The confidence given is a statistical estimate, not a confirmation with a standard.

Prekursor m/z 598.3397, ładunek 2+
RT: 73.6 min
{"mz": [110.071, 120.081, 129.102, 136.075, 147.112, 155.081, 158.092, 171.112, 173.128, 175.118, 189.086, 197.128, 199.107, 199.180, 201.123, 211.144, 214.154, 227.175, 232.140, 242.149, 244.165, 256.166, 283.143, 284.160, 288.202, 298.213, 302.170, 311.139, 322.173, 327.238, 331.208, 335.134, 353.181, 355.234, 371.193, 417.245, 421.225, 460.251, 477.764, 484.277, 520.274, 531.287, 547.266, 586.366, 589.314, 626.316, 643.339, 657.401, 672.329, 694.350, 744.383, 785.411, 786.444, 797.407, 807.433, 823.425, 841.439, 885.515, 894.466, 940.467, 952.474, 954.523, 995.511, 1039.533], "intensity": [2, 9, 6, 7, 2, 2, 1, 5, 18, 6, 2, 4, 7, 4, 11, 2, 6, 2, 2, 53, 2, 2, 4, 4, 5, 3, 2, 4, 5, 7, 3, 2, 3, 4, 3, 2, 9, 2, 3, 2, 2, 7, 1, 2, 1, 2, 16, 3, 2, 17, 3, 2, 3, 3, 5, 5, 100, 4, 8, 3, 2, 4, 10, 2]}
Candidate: AGIIPTPEEIR
Conf.: confident, 99%
Other contenders: none found
Modifications: none | Formula: C53H90N14O17 | Theoretical neutral mass: 1194.6608 Da | Mass error: +3.4 ppm | Explained intensity: 58% | Bond coverage: 7 of 10 | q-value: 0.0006 | Precursor neutral mass: 1194.665 Da | Residues whose order the peaks leave open: A1-I3, P7-E8
Identified fragments: y1 = 175.118, y2 = 288.202, y3 = 417.245, y5 = 643.339, y5^2 = 322.173, y6 = 744.383, y7 = 841.439, y7^2 = 421.225, y8 = 954.523, y8^2 = 477.764, b3 = 242.149, b4 = 355.234, y1-NH3 = 158.092, y5-NH3 = 626.316, y7-H2O = 823.425, a3 = 214.154, a4 = 327.238, GI internal = 171.112, PT internal = 199.107, II-CO internal = 199.180, IP internal = 211.144, II internal = 227.175

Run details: Sample species: Marchantia polymorpha. Digested with trypsin. The peptide ions were fragmented by HCD; the mass spectrometer was Q Exactive Plus.